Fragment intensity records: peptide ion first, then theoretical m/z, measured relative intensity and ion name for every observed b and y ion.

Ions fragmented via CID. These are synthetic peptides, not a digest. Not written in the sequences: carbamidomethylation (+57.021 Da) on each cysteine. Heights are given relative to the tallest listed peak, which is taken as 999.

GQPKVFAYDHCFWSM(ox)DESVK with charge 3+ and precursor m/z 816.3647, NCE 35
333.213: 56 [y_3]
462.256: 99 [y_4]
510.303: 42 [b_5]
572.283: 70 [b_10 2+]
577.283: 28 [y_5]
652.298: 197 [b_11 2+]
657.372: 14 [b_6]
721.297: 211 [y_11 2+]
724.318: 56 [y_6]
725.832: 211 [b_12 2+]
728.409: 42 [b_7]
778.811: 42 [y_12 2+]
860.343: 56 [y_13 2+]
862.388: 28 [b_14 2+]
891.472: 14 [b_8]
895.861: 42 [y_14 2+]
935.906: 28 [b_15 2+]
969.395: 366 [y_15 2+]
993.419: 155 [b_16 2+]
997.430: 211 [y_8]
1006.499: 127 [b_9]
1018.930: 535 [y_16 2+]
1057.940: 127 [b_17 2+]
1082.977: 56 [y_17 2+]
1101.456: 70 [b_18 2+]
1131.503: 999 [y_18 2+]
1143.558: 42 [b_10]
1144.498: 225 [y_9]
1150.991: 84 [b_19 2+]
1304.529: 113 [y_10]
1441.588: 14 [y_11]

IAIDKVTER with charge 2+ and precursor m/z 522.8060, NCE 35
175.119: 80 [y_1]
185.128: 130 [b_2]
298.213: 30 [b_3]
304.162: 40 [y_2]
316.690: 120 [y_5 2+]
371.229: 10 [b_7 2+]
374.203: 130 [y_6 2+]
405.209: 310 [y_3]
413.239: 140 [b_4]
430.745: 999 [y_7 2+]
466.264: 989 [y_8 2+]
504.278: 529 [y_4]
541.334: 30 [b_5]
632.373: 470 [y_5]
640.403: 100 [b_6]
741.451: 20 [b_7]
747.400: 659 [y_6]
860.484: 340 [y_7]
870.493: 70 [b_8]
931.521: 70 [y_8]

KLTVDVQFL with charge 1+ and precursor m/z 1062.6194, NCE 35
343.234: 40 [b_3]
407.229: 20 [y_3]
442.302: 90 [b_4]
557.329: 270 [b_5]
621.324: 20 [y_5]
656.398: 430 [b_6]
720.393: 20 [y_6]
784.456: 509 [b_7]
821.440: 30 [y_7]
931.525: 999 [b_8]
934.524: 30 [y_8]

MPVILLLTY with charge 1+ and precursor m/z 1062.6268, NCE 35
328.169: 30 [b_3]
396.213: 20 [y_3]
441.253: 100 [b_4]
509.297: 50 [y_4]
554.337: 320 [b_5]
622.381: 130 [y_5]
667.421: 869 [b_6]
735.465: 110 [y_6]
780.505: 999 [b_7]
881.553: 450 [b_8]
931.586: 10 [y_8]

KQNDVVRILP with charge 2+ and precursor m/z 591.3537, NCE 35
229.155: 20 [y_2]
420.738: 30 [b_7 2+]
463.277: 20 [y_8 2+]
477.280: 110 [b_8 2+]
486.231: 50 [b_4]
498.340: 40 [y_4]
533.822: 999 [b_9 2+]
585.299: 20 [b_5]
597.408: 20 [y_5]
696.477: 50 [y_6]
811.504: 10 [y_7]
840.469: 20 [b_7]
925.547: 80 [y_8]
953.553: 30 [b_8]
1053.605: 60 [y_9]
1066.637: 30 [b_9]

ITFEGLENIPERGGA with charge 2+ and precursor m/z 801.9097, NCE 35
360.199: 20 [y_4]
489.242: 20 [y_5]
491.250: 20 [b_4]
528.278: 10 [y_10 2+]
586.294: 999 [y_6]
661.356: 40 [b_6]
694.844: 90 [y_13 2+]
699.378: 80 [y_7]
700.364: 100 [b_12 2+]
728.875: 60 [b_13 2+]
745.368: 30 [y_14 2+]
757.386: 180 [b_14 2+]
790.398: 40 [b_7]
813.421: 100 [y_8]
904.441: 70 [b_8]
942.464: 90 [y_9]
1017.525: 500 [b_9]
1055.548: 20 [y_10]
1112.569: 80 [y_11]
1114.578: 10 [b_10]
1241.612: 20 [y_12]
1243.620: 20 [b_11]

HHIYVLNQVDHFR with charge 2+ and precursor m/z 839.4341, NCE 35
275.125: 333 [b_2]
322.187: 63 [y_2]
388.209: 159 [b_3]
458.225: 63 [y_7 2+]
459.246: 539 [y_3]
514.767: 111 [y_8 2+]
551.273: 95 [b_4]
552.801: 48 [b_9 2+]
564.301: 63 [y_9 2+]
574.273: 190 [y_4]
645.833: 48 [y_10 2+]
650.341: 317 [b_5]
673.342: 159 [y_5]
702.375: 63 [y_11 2+]
752.378: 32 [b_12 2+]
763.425: 270 [b_6]
770.905: 999 [y_12 2+]
801.400: 143 [y_6]
877.468: 63 [b_7]
915.443: 412 [y_7]
1005.526: 111 [b_8]
1028.527: 444 [y_8]
1104.595: 95 [b_9]
1127.596: 238 [y_9]
1219.622: 396 [b_10]
1290.659: 872 [y_10]
1356.681: 95 [b_11]
1403.743: 872 [y_11]
1503.749: 174 [b_12]
1540.802: 16 [y_12]

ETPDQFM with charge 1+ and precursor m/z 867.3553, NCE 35
425.185: 20 [y_3]
571.236: 80 [b_5]
637.265: 999 [y_5]
718.304: 240 [b_6]

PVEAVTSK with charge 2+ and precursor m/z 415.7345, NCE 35
147.113: 20 [y_1]
197.128: 260 [b_2]
234.145: 20 [y_2]
326.171: 80 [b_3]
335.193: 50 [y_3]
367.208: 10 [y_7 2+]
397.208: 70 [b_4]
434.261: 40 [y_4]
496.277: 20 [b_5]
505.298: 170 [y_5]
634.341: 999 [y_6]
684.356: 10 [b_7]
733.409: 140 [y_7]